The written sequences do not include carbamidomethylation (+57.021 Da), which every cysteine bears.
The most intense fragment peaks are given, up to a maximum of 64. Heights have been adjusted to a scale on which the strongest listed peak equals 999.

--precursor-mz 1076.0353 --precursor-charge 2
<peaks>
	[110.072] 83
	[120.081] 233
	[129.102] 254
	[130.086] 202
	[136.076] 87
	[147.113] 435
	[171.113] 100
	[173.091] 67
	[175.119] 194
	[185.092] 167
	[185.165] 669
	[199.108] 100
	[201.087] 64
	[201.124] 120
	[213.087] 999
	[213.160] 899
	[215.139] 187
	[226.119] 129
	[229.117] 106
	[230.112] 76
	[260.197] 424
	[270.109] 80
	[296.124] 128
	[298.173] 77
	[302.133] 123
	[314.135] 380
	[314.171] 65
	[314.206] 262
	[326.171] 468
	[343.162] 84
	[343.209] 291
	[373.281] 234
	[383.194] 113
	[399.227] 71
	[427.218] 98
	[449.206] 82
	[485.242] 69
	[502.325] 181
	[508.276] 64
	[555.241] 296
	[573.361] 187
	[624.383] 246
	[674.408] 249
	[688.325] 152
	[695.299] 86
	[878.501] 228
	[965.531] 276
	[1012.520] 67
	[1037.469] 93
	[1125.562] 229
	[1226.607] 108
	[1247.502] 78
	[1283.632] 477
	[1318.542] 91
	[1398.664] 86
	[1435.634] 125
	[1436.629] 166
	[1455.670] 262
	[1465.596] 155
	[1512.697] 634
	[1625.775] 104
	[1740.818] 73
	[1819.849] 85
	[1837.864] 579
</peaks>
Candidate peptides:
- VLTPDLGGN[Deamidated]GTCSGFTAEIIK [99%]
Modified residues: deamidation on N9; Chemical formula: C93H151N23O33S; Theoretical neutral mass: 2150.0565 Da; Cleavages seen: 18 of 20; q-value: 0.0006
Peak annotations: 213.087: int PD | 213.160: b2 | 185.165: a2 | 1512.697: y15 | 1837.864: y18 | 1283.632: y12 | 326.171: int PDL | 147.113: y1 | 260.197: y2 | 314.135: int TPD | 555.241: int PDLGGN[Deamidated] | 965.531: y9 | 314.206: b3 | 1455.670: y14 | 129.102: y1-H2O | 674.408: y6 | 373.281: y3 | 120.081: immonium F | 1125.562: y10 | 878.501: y8 | 130.086: y1-NH3 | 573.361: y5 | 215.139: int LT | 502.325: y4 | 185.092: int PD-CO | 296.124: int TPD-H2O | 302.133: int TAE | 201.124: int DL-CO | 383.194: int PDLG | 1226.607: y11 | 229.117: int DL | 1625.775: y16 | 171.113: int LG | 199.108: int TP | 427.218: int LTPD | 1398.664: y13 | 1819.849: y18-H2O | 343.162: int DLGG | 449.206: int FTAE | 1740.818: y17 | 173.091: int TA | 314.171: int AEI | 508.276: b5-H2O | 201.087: int AE

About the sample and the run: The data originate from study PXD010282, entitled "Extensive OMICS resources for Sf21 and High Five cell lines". The study's record names Spodoptera frugiperda and Trichoplusia ni. Experimental condition: strain: Sf21; material: cells; extract: tryptic peptides, high pH reversed-phase prefractionated; method: MaxQuant Andromeda peak list, HCD FTMS. The digestion used trypsin. Processing: isotope clusters collapsed and converted to charge 1; other peaks left as measured.